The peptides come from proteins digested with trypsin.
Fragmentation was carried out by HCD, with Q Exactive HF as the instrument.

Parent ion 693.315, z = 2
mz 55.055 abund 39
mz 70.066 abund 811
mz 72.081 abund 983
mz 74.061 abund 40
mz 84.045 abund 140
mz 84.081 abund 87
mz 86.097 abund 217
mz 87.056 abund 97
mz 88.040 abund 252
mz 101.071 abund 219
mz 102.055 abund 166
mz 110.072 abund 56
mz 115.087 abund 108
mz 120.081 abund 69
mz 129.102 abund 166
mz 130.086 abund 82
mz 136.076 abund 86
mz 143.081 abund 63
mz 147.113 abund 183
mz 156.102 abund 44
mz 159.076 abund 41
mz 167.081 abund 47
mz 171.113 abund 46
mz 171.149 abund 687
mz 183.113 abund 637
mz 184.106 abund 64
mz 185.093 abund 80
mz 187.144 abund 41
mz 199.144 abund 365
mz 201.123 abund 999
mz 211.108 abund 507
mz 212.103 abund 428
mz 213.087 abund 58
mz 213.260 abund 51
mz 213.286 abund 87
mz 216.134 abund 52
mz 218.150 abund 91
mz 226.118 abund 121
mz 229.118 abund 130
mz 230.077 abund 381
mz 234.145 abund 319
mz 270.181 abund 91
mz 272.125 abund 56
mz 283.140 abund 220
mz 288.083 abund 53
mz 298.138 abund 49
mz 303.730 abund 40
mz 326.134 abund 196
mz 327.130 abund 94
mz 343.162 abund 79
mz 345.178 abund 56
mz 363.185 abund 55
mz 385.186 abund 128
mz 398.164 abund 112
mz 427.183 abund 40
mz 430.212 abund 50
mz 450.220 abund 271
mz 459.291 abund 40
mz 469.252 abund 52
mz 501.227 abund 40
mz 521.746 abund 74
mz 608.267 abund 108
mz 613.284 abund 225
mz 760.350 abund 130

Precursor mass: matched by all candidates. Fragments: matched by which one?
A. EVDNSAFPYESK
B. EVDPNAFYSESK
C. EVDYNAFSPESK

The peptide is EVDPNAFYSESK (B). Totals of matched b and y ions: 5 for A, 8 for B and 5 for C.

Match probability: 0.99
Peak annotations: 70.066 [P immonium], 72.081 [V immonium], 84.045 [E-H2O immonium], 84.081 [K-NH3 immonium], 87.056 [N immonium], 88.040 [D immonium], 102.055 [a1], 120.081 [F immonium], 129.102 [y1-H2O], 130.086 [y1-NH3], 136.076 [Y immonium], 147.113 [y1], 184.106 [internal-PN-CO], 185.093 [internal-DP-CO], 201.123 [a2], 211.108 [b2-H2O], 212.103 [internal-PN], 213.087 [internal-DP], 216.134 [y2-H2O], 229.118 [b2], 234.145 [y2], 283.140 [internal-PNA], 326.134 [b3-H2O], 327.130 [internal-DPN], 345.178 [y3-H2O], 363.185 [y3], 398.164 [internal-DPNA], 430.212 [internal-PNAF], 450.220 [y4], 521.746 [y9++], 608.267 [b6-H2O], 613.284 [y5], 760.350 [y6]